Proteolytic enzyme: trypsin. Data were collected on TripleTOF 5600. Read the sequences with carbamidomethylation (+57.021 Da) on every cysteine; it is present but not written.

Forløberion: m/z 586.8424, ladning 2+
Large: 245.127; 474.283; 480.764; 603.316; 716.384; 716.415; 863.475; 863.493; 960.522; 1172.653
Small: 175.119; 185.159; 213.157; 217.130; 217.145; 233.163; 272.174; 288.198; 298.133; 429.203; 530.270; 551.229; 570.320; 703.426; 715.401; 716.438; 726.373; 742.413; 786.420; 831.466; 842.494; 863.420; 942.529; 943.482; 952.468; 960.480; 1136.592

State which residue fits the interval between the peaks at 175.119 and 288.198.
That is a gap of 113.079, so it matches leucine or isoleucine (L/I) (residue mass 113.084).

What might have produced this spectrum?
LVPFIEWLR
P(correct): 99%

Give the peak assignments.
m/z 175.119: y1
m/z 185.159: a2
m/z 213.157: b2
m/z 217.130: internal PF-CO
m/z 245.127: internal PF
m/z 288.198: y2
m/z 429.203: internal IEW
m/z 474.283: y3
m/z 480.764: y7^2
m/z 603.316: y4
m/z 716.415: y5
m/z 786.420: internal PFIEWL
m/z 863.475: y6
m/z 942.529: y7-H2O
m/z 943.482: y7-NH3
m/z 960.522: y7

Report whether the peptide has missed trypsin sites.
Missed sites: 0.